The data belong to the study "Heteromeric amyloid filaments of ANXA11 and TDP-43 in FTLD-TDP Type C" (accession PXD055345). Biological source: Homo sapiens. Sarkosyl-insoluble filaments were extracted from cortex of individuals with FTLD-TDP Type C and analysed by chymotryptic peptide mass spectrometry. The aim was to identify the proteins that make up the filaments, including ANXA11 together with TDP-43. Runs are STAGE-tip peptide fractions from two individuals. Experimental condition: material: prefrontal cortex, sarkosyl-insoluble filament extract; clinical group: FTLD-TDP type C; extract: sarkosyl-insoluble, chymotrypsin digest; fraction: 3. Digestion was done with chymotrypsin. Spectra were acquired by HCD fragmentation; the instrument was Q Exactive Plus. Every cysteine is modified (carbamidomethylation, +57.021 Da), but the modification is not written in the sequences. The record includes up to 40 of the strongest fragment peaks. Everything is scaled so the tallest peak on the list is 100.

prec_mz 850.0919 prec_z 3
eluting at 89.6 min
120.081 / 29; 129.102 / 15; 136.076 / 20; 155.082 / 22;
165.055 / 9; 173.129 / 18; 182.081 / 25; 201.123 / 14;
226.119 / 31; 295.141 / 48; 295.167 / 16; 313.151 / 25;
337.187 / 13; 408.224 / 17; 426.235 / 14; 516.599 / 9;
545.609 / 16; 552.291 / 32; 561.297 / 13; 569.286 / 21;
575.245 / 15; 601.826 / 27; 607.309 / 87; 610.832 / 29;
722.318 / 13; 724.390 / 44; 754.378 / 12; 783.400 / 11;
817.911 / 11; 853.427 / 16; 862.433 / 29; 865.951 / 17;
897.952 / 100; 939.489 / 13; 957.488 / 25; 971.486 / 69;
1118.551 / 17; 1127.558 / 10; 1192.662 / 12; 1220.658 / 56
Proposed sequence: RPSFVHPGAATVPTM[Oxidation]SAAFPGASLY (prob. 90%)
Chemical formula: C116H174N30O33S; Error: -1.6 ppm; Intensity explained: 77%; Bonds covered: 9 of 24; From protein: DAZ-associated protein 2 (DAZAP2, Q15038); Protein positions: 47-71; Organism: Homo sapiens; Measured neutral mass: 2547.254 Da; Stretches of unproven order: R1-H6, P7-T11, P13-M15, S16-A17, P20-S23
Matched peaks: y1+ = 182.08, y2+ = 295.17, y6+ = 607.31, y7+ = 754.38, b6+ = 724.39, b11++ = 561.30, b12+ = 1220.66, b12++ = 610.83, b15++ = 783.40, b17++ = 862.43, b18++ = 897.95, b19++ = 971.49, b23++ = 1127.56, b11-H2O++ = 552.29, b12-H2O++ = 601.83, b16-H2O++ = 817.91, b17-H2O++ = 853.43, b23-H2O++ = 1118.55, a12+ = 1192.66, internal-PG = 155.08, internal-TV-CO = 173.13, internal-TV = 201.12, internal-PGA = 226.12, internal-PGAS = 313.15, internal-PGASL = 426.24, immonium F = 120.08, immonium Y = 136.08